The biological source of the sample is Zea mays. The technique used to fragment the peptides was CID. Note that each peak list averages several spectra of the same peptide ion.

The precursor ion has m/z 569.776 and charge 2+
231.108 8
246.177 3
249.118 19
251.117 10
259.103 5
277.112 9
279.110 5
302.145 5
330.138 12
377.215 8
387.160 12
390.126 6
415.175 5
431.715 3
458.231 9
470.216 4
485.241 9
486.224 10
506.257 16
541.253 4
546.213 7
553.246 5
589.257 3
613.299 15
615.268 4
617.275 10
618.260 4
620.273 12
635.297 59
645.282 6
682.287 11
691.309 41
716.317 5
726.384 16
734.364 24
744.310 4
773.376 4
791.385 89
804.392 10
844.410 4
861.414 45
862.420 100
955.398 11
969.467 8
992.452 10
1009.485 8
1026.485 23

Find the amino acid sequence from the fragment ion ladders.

Given a precursor m/z of 569.776 and a charge of 2+, the neutral mass equals 1137.537 Da.

From the C-terminus, the y series, with water plus one proton (19.018) as its origin:
y2 246.177: +227.159 = tentatively K + V, order unknown
y3 377.215: +131.038 = M
y4 506.257: +129.042 = E
y5 635.297: +129.040 = E
y6 734.364: +99.067 = V
y7 791.385: +57.021 = G
y8 862.420: +71.035 = A
y9 1009.485: +147.065 = F
What is left from the last y ion to MH+: 129.06 = E

From these steps alone: EFAGVEEM<227.159>.

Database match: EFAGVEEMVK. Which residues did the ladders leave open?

VK weighs 227.163, for the gap of 227.159.
Peptide mass: 1137.538 Da (calculated).

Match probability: 99%
Matched peaks: 246.177 y2 +VK | 377.215 y3 +M | 506.257 y4 +E | 635.297 y5 +E | 734.364 y6 +V | 791.385 y7 +G | 862.420 y8 +A | 431.715 y8^2 | 1009.485 y9 +F | 277.112 b2 +EF | 773.376 y7-H2O | 844.410 y8-H2O | 259.103 b2-H2O | 330.138 b3-H2O | 387.160 b4-H2O | 486.224 b5-H2O | 615.268 b6-H2O | 744.310 b7-H2O | 249.118 a2 | 231.108 int(MV) | 390.126 int(EEM) | 415.175 int(GVEE)